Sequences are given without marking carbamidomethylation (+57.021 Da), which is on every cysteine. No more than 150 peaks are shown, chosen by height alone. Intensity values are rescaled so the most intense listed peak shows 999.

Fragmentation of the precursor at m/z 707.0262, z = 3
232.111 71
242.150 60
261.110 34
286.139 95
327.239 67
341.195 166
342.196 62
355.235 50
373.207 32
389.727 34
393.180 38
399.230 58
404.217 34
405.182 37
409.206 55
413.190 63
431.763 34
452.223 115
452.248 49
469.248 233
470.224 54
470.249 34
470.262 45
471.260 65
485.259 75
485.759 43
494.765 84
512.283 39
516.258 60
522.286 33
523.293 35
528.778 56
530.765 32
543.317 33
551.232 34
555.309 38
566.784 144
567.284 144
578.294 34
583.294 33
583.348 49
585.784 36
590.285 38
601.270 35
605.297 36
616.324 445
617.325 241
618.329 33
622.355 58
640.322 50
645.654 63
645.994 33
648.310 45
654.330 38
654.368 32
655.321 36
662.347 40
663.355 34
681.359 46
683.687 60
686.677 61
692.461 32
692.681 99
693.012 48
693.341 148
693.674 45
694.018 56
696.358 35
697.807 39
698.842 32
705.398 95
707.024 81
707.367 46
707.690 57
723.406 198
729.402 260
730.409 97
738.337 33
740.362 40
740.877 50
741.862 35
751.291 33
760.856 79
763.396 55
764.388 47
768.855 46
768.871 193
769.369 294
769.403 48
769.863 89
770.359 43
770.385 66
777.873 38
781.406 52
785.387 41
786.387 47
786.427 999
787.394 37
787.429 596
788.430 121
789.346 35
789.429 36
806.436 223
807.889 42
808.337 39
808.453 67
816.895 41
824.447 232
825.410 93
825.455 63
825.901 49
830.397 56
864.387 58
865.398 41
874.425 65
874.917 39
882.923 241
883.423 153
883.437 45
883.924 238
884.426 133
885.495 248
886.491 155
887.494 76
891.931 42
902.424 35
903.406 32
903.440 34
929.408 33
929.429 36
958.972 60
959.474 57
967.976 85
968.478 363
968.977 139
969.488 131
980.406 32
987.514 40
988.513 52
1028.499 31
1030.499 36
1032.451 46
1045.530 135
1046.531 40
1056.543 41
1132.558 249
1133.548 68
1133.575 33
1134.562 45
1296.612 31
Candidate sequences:
  AIGIDLGT[-18.0106]TYSCVGIFQHGK (60%)
  AIGIDLGTT[-18.0106]YSCVGIFQHGK (30%)
Too few site-determining ions to place the modification firmly.
Annotation, taking the likeliest candidate:
242.150: b(3)
286.139: internal-GID
327.239: a(4)
341.195: y(3)
342.196: y(3) isotope
355.235: b(4)
452.223: y(4)-NH3
452.248: b(5)-H2O
469.248: y(4)
470.249: y(4) isotope
470.262: b(5)
566.784: y(10) 2+
567.284: y(10) 2+ isotope
583.348: b(6)
616.324: y(5)
617.325: y(5) isotope
618.329: y(5) 2nd isotope
622.355: b(7)-H2O
645.654: y(18) 3+
645.994: y(18) 3+ isotope
648.310: y(11) 2+
698.842: y(12) 2+
705.398: b(8)-H2O
707.024: prec 3+
723.406: b(8)
729.402: y(6)
730.409: y(6) isotope
740.362: y(13) 2+
768.871: y(14) 2+
769.369: y(14) 2+ isotope
769.403: y(7)-NH3
786.427: y(7)
787.429: y(7) isotope
788.430: y(7) 2nd isotope
789.429: y(7) 3rd isotope
806.436: b(9)-H2O
816.895: y(15)-NH3 2+
824.447: b(9)
825.410: y(15) 2+
825.455: b(9) isotope
882.923: y(16) 2+
883.423: y(16) 2+ isotope
883.924: y(16) 2+ 2nd isotope
884.426: y(16) 2+ 3rd isotope
885.495: y(8)
886.491: y(8) isotope
887.494: y(8) 2nd isotope
958.972: y(18)-H2O 2+
959.474: y(18)-H2O 2+ isotope
967.976: y(18) 2+
987.514: b(10)
1028.499: y(9)-NH3
1045.530: y(9)
1046.531: y(9) isotope
1056.543: b(11)-H2O
1132.558: y(10)

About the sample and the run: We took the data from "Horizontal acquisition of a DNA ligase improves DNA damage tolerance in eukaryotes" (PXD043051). The sample was prepared from Adineta vaga. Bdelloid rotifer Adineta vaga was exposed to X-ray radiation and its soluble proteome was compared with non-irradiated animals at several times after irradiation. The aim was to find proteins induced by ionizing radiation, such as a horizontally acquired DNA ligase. Recorded for this sample: material: whole animal soluble protein extract. Proteolysis: trypsin. Spectra from timsTOF Pro.